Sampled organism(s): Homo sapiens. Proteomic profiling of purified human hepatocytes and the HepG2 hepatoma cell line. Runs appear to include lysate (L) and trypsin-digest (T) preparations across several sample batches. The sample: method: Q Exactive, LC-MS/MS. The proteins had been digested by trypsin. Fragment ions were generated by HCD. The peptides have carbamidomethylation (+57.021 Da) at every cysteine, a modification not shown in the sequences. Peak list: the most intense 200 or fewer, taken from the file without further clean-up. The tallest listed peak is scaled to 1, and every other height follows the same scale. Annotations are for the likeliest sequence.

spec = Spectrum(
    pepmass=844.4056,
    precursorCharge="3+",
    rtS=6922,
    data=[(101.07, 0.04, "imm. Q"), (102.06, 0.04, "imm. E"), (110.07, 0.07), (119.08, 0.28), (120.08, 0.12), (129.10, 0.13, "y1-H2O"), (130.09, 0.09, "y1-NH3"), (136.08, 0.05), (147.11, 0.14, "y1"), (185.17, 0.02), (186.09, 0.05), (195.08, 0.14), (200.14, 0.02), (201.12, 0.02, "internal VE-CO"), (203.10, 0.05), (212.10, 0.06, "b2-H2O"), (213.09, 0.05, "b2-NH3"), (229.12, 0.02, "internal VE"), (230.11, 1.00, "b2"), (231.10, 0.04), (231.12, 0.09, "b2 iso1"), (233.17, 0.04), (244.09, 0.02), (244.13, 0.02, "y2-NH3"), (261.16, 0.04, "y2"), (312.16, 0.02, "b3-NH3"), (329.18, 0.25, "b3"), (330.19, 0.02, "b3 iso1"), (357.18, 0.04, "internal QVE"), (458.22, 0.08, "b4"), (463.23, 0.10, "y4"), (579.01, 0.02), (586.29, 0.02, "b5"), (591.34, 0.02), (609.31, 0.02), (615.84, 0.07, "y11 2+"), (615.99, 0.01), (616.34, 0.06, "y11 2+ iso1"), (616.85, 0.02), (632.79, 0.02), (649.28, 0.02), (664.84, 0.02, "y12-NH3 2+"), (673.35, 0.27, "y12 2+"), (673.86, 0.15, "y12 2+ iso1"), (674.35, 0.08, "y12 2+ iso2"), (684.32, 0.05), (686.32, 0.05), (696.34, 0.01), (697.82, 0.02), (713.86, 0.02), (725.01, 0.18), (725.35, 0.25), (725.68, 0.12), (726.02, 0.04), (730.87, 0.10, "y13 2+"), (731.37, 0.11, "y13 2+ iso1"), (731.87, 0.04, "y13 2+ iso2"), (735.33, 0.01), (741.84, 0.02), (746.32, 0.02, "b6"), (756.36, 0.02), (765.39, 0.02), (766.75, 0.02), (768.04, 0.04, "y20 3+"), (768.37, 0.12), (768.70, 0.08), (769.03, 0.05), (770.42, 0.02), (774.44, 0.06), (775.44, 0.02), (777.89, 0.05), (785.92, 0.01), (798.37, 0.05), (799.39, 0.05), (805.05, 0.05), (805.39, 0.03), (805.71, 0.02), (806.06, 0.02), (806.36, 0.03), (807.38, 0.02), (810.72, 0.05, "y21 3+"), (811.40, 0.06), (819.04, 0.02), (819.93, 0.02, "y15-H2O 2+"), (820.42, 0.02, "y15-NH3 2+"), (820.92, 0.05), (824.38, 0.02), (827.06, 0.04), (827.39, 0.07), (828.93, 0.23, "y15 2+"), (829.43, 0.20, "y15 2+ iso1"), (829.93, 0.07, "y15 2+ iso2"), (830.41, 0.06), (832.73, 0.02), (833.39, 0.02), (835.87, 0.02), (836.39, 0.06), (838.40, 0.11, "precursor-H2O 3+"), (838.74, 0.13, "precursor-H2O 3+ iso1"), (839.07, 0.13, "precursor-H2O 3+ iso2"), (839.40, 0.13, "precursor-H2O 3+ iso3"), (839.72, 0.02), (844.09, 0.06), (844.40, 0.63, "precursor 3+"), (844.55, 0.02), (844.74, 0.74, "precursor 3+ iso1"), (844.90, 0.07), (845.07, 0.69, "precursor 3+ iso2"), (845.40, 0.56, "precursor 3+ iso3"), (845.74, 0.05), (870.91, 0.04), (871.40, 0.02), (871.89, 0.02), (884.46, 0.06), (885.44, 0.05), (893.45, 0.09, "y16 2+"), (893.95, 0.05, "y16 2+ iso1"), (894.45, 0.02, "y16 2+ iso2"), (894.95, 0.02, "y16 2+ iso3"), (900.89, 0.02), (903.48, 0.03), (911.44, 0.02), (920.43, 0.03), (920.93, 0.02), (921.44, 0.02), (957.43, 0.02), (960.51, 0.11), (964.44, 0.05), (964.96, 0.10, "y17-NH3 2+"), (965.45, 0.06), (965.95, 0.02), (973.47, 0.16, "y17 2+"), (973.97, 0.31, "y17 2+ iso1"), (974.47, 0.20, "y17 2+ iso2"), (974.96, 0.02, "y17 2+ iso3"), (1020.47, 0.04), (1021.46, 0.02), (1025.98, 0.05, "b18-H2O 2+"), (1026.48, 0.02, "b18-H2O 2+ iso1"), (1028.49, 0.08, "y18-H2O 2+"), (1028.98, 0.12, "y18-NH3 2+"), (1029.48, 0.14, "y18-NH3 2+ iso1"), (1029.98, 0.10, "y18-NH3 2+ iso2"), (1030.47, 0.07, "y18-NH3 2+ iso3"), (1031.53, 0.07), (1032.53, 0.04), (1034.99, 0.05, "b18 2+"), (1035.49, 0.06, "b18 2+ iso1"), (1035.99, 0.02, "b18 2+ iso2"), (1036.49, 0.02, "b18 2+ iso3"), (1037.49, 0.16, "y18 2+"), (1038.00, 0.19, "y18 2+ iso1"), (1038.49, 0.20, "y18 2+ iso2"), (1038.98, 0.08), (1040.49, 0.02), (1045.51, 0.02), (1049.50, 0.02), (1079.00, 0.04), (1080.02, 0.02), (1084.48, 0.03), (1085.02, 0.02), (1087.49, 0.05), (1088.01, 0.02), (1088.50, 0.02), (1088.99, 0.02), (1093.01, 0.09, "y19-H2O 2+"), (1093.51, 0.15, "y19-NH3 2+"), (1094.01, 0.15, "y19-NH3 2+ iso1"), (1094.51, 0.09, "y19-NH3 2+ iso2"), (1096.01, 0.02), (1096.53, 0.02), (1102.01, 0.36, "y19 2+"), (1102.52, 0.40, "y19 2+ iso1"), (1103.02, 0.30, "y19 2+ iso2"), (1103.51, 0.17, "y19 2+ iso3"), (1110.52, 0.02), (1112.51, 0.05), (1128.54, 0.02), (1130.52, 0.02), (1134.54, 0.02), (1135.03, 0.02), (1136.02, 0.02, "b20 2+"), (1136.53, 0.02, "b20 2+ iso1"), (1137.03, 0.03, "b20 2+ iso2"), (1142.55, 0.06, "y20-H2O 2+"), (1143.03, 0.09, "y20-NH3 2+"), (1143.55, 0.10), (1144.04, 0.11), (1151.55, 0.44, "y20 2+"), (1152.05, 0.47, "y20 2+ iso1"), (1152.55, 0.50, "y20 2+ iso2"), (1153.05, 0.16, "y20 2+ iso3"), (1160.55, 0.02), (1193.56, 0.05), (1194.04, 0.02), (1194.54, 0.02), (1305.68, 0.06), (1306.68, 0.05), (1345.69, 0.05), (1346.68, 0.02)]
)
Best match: TQVEQCEPVN(+0.98)DAVRRAVDAMNK - secure, 99%
Mods: deamidation on N10; Elemental formula: C102H171N33O38S2; Theoretical neutral mass: 2530.1904 Da; Precursor mass error: +1.8 ppm; Cleavages seen: 13 of 21; Stretches of unproven order: P8-V9, A12-D18, A19-M20